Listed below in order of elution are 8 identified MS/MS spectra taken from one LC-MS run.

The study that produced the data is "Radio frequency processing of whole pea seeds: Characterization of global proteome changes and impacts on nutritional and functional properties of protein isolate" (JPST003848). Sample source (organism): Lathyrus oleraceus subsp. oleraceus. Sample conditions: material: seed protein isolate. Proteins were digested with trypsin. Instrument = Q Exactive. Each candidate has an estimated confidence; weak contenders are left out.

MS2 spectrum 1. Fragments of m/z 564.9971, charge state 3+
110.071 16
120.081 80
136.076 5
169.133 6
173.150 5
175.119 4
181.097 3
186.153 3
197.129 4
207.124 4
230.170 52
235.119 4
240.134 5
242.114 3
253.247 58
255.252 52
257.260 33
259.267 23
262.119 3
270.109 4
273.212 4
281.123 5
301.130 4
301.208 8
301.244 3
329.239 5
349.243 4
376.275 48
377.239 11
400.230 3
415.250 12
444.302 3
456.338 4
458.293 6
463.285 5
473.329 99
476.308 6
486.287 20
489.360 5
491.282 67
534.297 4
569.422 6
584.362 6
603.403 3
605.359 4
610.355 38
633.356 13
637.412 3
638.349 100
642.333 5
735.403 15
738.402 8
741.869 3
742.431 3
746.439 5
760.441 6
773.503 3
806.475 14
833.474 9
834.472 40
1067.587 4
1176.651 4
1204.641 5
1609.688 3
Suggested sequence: (+229.16)-FNFPVVGTEPK(+229.16)
Conf.: 0.99
Cleavages seen: 8 of 10 | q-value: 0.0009 | Taxon: Pisum sativum
What each peak is:
110.071 16 ?
120.081 80 immonium F
136.076 5 ?
169.133 6 internal-PV-CO
173.150 5 ?
175.119 4 ?
181.097 3 ?
186.153 3 ?
197.129 4 internal-PV
207.124 4 ?
230.170 52 tag ion
235.119 4 ?
240.134 5 ?
242.114 3 ?
253.247 58 ?
255.252 52 ?
257.260 33 ?
259.267 23 ?
262.119 3 internal-NF
270.109 4 ?
273.212 4 ?
281.123 5 ?
301.130 4 ?
301.208 8 ?
301.244 3 ?
329.239 5 ?
349.243 4 a1
376.275 48 y1
377.239 11 b1
400.230 3 ?
415.250 12 ?
444.302 3 ?
456.338 4 ?
458.293 6 ?
463.285 5 a2
473.329 99 y2
476.308 6 ?
486.287 20 ?
489.360 5 ?
491.282 67 b2
534.297 4 ?
569.422 6 ?
584.362 6 y3-H2O
603.403 3 ?
605.359 4 ?
610.355 38 a3
633.356 13 ?
637.412 3 ?
638.349 100 b3
642.333 5 ?
735.403 15 b4
738.402 8 ?
741.869 3 ?
742.431 3 y5-H2O
746.439 5 ?
760.441 6 y5
773.503 3 ?
806.475 14 a5
833.474 9 ?
834.472 40 b5
1067.587 4 ?
1176.651 4 ?
1204.641 5 ?
1609.688 3 ?

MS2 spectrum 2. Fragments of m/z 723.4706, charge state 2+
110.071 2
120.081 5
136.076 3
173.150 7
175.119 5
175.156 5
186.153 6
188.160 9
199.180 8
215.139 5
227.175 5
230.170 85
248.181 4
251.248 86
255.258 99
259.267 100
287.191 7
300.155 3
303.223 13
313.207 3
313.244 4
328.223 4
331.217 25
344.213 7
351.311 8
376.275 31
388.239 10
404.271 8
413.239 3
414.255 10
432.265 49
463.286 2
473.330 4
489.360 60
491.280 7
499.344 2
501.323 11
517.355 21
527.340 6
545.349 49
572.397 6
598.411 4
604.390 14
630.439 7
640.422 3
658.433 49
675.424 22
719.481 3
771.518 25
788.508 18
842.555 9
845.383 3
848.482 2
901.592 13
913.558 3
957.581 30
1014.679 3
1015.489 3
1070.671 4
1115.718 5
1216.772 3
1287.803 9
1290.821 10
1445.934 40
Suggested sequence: (+229.16)-TTILLADLK(+229.16)
Conf.: 0.99
Cleavages seen: 8 of 8 | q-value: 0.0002
What each peak is:
110.071 2 ?
120.081 5 ?
136.076 3 ?
173.150 7 ?
175.119 5 ?
175.156 5 ?
186.153 6 ?
188.160 9 ?
199.180 8 internal-IL-CO
215.139 5 internal-TI
227.175 5 internal-IL
230.170 85 tag ion
248.181 4 ?
251.248 86 ?
255.258 99 ?
259.267 100 ?
287.191 7 ?
300.155 3 internal-LAD
303.223 13 a1
313.207 3 ?
313.244 4 ?
328.223 4 internal-TIL
331.217 25 b1
344.213 7 ?
351.311 8 ?
376.275 31 y1
388.239 10 ?
404.271 8 a2
413.239 3 internal-LLAD
414.255 10 b2-H2O
432.265 49 b2
463.286 2 ?
473.330 4 ?
489.360 60 y2
491.280 7 ?
499.344 2 ?
501.323 11 ?
517.355 21 a3
527.340 6 b3-H2O
545.349 49 b3
572.397 6 ?
598.411 4 ?
604.390 14 y3
630.439 7 a4
640.422 3 b4-H2O
658.433 49 b4
675.424 22 y4
719.481 3 ?
771.518 25 b5
788.508 18 y5
842.555 9 b6
845.383 3 ?
848.482 2 ?
901.592 13 y6
913.558 3 ?
957.581 30 b7
1014.679 3 y7
1015.489 3 ?
1070.671 4 b8
1115.718 5 y8
1216.772 3 ?
1287.803 9 ?
1290.821 10 ?
1445.934 40 parent

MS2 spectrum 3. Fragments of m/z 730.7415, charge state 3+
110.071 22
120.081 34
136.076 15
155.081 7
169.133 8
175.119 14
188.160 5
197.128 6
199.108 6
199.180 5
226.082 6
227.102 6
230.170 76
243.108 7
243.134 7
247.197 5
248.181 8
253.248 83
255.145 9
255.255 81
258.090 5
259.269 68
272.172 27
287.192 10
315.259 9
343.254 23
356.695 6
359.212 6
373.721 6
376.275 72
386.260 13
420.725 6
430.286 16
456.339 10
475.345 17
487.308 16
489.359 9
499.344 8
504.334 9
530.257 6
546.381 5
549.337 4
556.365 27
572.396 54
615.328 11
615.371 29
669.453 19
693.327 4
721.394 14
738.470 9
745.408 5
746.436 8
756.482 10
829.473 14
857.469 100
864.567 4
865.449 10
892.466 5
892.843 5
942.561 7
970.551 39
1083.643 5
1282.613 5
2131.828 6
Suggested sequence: [+229.1629]-LSGQNQIILEGSC[+45.9877]PVK[+229.1629]
Conf.: 0.90
Taxon: Pisum sativum
What each peak is:
110.071 22 ?
120.081 34 ?
136.076 15 ?
155.081 7 ?
169.133 8 ?
175.119 14 ?
188.160 5 ?
197.128 6 ?
199.108 6 ?
199.180 5 ?
226.082 6 ?
227.102 6 ?
230.170 76 tag ion
243.108 7 ?
243.134 7 ?
247.197 5 ?
248.181 8 ?
253.248 83 ?
255.145 9 ?
255.255 81 ?
258.090 5 ?
259.269 68 ?
272.172 27 ?
287.192 10 ?
315.259 9 a1
343.254 23 b1
356.695 6 ?
359.212 6 ?
373.721 6 ?
376.275 72 y1
386.260 13 ?
420.725 6 ?
430.286 16 b2
456.339 10 ?
475.345 17 y2
487.308 16 b3
489.359 9 ?
499.344 8 ?
504.334 9 ?
530.257 6 ?
546.381 5 ?
549.337 4 ?
556.365 27 ?
572.396 54 y3
615.328 11 ?
615.371 29 b4
669.453 19 ?
693.327 4 ?
721.394 14 y4
738.470 9 ?
745.408 5 ?
746.436 8 ?
756.482 10 ?
829.473 14 a6
857.469 100 b6
864.567 4 ?
865.449 10 y6
892.466 5 ?
892.843 5 ?
942.561 7 a7
970.551 39 b7
1083.643 5 b8
1282.613 5 ?
2131.828 6 ?

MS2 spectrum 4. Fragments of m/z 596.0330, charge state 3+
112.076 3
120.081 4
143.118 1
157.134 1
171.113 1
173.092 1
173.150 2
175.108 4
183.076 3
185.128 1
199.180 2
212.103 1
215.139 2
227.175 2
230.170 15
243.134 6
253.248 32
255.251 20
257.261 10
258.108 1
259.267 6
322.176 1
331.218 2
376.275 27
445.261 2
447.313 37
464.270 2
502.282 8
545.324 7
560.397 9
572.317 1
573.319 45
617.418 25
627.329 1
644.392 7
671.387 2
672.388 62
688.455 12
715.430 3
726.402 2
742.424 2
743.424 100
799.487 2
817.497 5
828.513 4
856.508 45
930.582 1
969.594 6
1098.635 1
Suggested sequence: (+229.16)-TNGAVALLEAGLAK(+229.16)
Conf.: 0.99
Cleavages seen: 13 of 13 | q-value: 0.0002
What each peak is:
112.076 3 ?
120.081 4 ?
143.118 1 internal-AV-CO
157.134 1 internal-AL-CO
171.113 1 internal-AV
173.092 1 ?
173.150 2 ?
175.108 4 ?
183.076 3 ?
185.128 1 internal-AL
199.180 2 internal-LL-CO
212.103 1 ?
215.139 2 internal-LE-CO
227.175 2 internal-LL
230.170 15 tag ion
243.134 6 internal-LE
253.248 32 ?
255.251 20 ?
257.261 10 ?
258.108 1 internal-EAG
259.267 6 ?
322.176 1 ?
331.218 2 b1
376.275 27 y1
445.261 2 b2
447.313 37 y2
464.270 2 ?
502.282 8 b3
545.324 7 a4
560.397 9 y3
572.317 1 ?
573.319 45 b4
617.418 25 y4
627.329 1 ?
644.392 7 a5
671.387 2 ?
672.388 62 b5
688.455 12 y5
715.430 3 a6
726.402 2 b6-NH3
742.424 2 ?
743.424 100 b6
799.487 2 y6-H2O
817.497 5 y6
828.513 4 a7
856.508 45 b7
930.582 1 y7
969.594 6 b8
1098.635 1 b9

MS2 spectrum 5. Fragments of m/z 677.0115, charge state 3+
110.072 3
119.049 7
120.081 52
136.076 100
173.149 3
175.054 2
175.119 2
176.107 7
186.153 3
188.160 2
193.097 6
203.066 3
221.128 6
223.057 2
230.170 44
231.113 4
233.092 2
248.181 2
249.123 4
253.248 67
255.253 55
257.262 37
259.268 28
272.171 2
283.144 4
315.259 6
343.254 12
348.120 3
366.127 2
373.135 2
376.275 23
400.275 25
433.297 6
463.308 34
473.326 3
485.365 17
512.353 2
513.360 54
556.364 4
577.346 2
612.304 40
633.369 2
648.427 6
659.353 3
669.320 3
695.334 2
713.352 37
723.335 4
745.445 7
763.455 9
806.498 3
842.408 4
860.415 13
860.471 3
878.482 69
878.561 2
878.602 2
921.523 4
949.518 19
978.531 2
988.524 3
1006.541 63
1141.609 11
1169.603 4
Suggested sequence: [+229.1629]-LGIYSDAGYFTC[+45.9877]SK[+229.1629]
Conf.: 0.90
What each peak is:
110.072 3 ?
119.049 7 ?
120.081 52 immonium F
136.076 100 immonium Y
173.149 3 ?
175.054 2 ?
175.119 2 ?
176.107 7 ?
186.153 3 ?
188.160 2 ?
193.097 6 ?
203.066 3 internal-SD
221.128 6 internal-FT-CO
223.057 2 ?
230.170 44 tag ion
231.113 4 internal-FT-H2O
233.092 2 ?
248.181 2 ?
249.123 4 internal-FT
253.248 67 ?
255.253 55 ?
257.262 37 ?
259.268 28 ?
272.171 2 ?
283.144 4 ?
315.259 6 a1
343.254 12 b1
348.120 3 internal-YSD-H2O
366.127 2 internal-YSD
373.135 2 ?
376.275 23 y1
400.275 25 b2
433.297 6 ?
463.308 34 y2
473.326 3 ?
485.365 17 a3
512.353 2 ?
513.360 54 b3
556.364 4 ?
577.346 2 ?
612.304 40 y3
633.369 2 ?
648.427 6 ?
659.353 3 ?
669.320 3 ?
695.334 2 ?
713.352 37 y4
723.335 4 ?
745.445 7 b5-H2O
763.455 9 b5
806.498 3 ?
842.408 4 y5-H2O
860.415 13 y5
860.471 3 b6-H2O
878.482 69 b6
878.561 2 ?
878.602 2 ?
921.523 4 a7
949.518 19 b7
978.531 2 ?
988.524 3 b8-H2O
1006.541 63 b8
1141.609 11 a9
1169.603 4 b9

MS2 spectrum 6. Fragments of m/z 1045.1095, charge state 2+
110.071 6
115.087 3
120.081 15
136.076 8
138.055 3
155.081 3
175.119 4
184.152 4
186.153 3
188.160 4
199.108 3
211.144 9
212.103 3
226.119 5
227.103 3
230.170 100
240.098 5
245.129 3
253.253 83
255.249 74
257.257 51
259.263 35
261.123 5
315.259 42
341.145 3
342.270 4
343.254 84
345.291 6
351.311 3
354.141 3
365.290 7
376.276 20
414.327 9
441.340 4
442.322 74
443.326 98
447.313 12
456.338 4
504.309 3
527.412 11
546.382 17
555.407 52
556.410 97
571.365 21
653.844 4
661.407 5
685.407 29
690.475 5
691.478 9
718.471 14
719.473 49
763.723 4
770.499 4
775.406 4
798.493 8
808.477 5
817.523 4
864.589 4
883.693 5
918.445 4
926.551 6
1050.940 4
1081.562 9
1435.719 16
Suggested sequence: (+229.16)-LLDNIQQNLFDVAK(+229.16)
Conf.: 0.99
Cleavages seen: 11 of 13 | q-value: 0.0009 | Taxon: Pisum sativum
What each peak is:
110.071 6 ?
115.087 3 ?
120.081 15 immonium F
136.076 8 ?
138.055 3 ?
155.081 3 ?
175.119 4 ?
184.152 4 ?
186.153 3 ?
188.160 4 ?
199.108 3 ?
211.144 9 ?
212.103 3 ?
226.119 5 ?
227.103 3 ?
230.170 100 tag ion
240.098 5 ?
245.129 3 ?
253.253 83 ?
255.249 74 ?
257.257 51 ?
259.263 35 ?
261.123 5 ?
315.259 42 a1
341.145 3 ?
342.270 4 ?
343.254 84 b1
345.291 6 ?
351.311 3 ?
354.141 3 ?
365.290 7 ?
376.276 20 y1
414.327 9 ?
441.340 4 ?
442.322 74 ?
443.326 98 ?
447.313 12 y2
456.338 4 b2
504.309 3 ?
527.412 11 ?
546.382 17 y3
555.407 52 ?
556.410 97 ?
571.365 21 b3
653.844 4 ?
661.407 5 y4
685.407 29 b4
690.475 5 ?
691.478 9 ?
718.471 14 ?
719.473 49 ?
763.723 4 ?
770.499 4 a5
775.406 4 ?
798.493 8 b5
808.477 5 y5
817.523 4 ?
864.589 4 ?
883.693 5 ?
918.445 4 ?
926.551 6 b6
1050.940 4 ?
1081.562 9 ?
1435.719 16 ?

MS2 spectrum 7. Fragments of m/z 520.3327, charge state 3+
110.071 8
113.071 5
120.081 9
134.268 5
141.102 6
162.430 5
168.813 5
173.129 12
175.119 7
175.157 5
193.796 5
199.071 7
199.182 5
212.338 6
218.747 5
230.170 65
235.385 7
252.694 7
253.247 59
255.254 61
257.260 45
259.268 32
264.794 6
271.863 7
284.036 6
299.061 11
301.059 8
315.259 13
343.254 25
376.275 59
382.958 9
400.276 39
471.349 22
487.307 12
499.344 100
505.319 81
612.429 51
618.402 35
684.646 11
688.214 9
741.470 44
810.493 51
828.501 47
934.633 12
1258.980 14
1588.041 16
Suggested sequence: (+229.16)-IGVIESLLEK(+229.16)
Conf.: 0.99
Cleavages seen: 9 of 9 | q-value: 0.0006
What each peak is:
110.071 8 ?
113.071 5 ?
120.081 9 ?
134.268 5 ?
141.102 6 ?
162.430 5 ?
168.813 5 ?
173.129 12 ?
175.119 7 ?
175.157 5 ?
193.796 5 ?
199.071 7 ?
199.182 5 ?
212.338 6 ?
218.747 5 ?
230.170 65 tag ion
235.385 7 ?
252.694 7 ?
253.247 59 ?
255.254 61 ?
257.260 45 ?
259.268 32 ?
264.794 6 ?
271.863 7 ?
284.036 6 ?
299.061 11 ?
301.059 8 ?
315.259 13 a1
343.254 25 b1
376.275 59 y1
382.958 9 ?
400.276 39 b2
471.349 22 a3
487.307 12 y2-H2O
499.344 100 b3
505.319 81 y2
612.429 51 b4
618.402 35 y3
684.646 11 ?
688.214 9 ?
741.470 44 b5
810.493 51 b6-H2O
828.501 47 b6
934.633 12 ?
1258.980 14 ?
1588.041 16 ?

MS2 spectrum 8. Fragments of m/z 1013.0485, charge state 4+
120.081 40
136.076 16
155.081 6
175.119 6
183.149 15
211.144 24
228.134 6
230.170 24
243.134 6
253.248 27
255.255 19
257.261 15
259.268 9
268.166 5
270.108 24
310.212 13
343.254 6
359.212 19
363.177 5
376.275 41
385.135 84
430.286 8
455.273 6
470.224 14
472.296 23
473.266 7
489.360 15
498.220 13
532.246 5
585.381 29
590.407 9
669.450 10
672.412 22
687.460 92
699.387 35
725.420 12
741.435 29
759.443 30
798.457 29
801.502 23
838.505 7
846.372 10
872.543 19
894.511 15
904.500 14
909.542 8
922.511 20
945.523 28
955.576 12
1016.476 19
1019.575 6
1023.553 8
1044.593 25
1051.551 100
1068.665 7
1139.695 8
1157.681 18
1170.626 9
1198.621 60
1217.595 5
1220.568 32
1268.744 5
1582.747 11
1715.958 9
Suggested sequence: (+229.16)-ELLSSYEFPGDDIPIVSGSALLALEALM(+15.99)ANPTLK(+229.16)
Conf.: 0.90
Cleavages seen: 16 of 33 | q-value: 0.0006
What each peak is:
120.081 40 immonium F
136.076 16 immonium Y
155.081 6 internal-PG
175.119 6 ?
183.149 15 internal-IP-CO
211.144 24 internal-IP
228.134 6 ?
230.170 24 tag ion
243.134 6 internal-LE
253.248 27 ?
255.255 19 ?
257.261 15 ?
259.268 9 ?
268.166 5 ?
270.108 24 internal-PGD
310.212 13 internal-PIV
343.254 6 ?
359.212 19 b1
363.177 5 ?
376.275 41 y1
385.135 84 internal-PGDD
430.286 8 ?
455.273 6 ?
470.224 14 ?
472.296 23 b2
473.266 7 ?
489.360 15 y2
498.220 13 internal-PGDDI
532.246 5 ?
585.381 29 b3
590.407 9 y3
669.450 10 y4-H2O
672.412 22 b4
687.460 92 y4
699.387 35 ?
725.420 12 ?
741.435 29 b5-H2O
759.443 30 b5
798.457 29 ?
801.502 23 y5
838.505 7 ?
846.372 10 ?
872.543 19 y6
894.511 15 a6
904.500 14 b6-H2O
909.542 8 ?
922.511 20 b6
945.523 28 ?
955.576 12 y7-CH4SO
1016.476 19 ?
1019.575 6 y7
1023.553 8 a7
1044.593 25 ?
1051.551 100 b7
1068.665 7 y8-CH4SO
1139.695 8 y9-CH4SO
1157.681 18 ?
1170.626 9 a8
1198.621 60 b8
1217.595 5 ?
1220.568 32 ?
1268.744 5 y10-CH4SO
1582.747 11 b12
1715.958 9 ?
Another precursor seems to contribute: (+229.16)-LSPGDVFVIPAGHPVAINASSDLNLIGFGINAENNER (4+), giving y1 at 175.12, b2 at 430.29, y4 at 532.25, b5 at 699.39, b6 at 798.46, y7 at 846.37, b7 at 945.52, y9 at 1016.48, b8 at 1044.59, b9 at 1157.68, y11 at 1220.57, b15 at 1715.96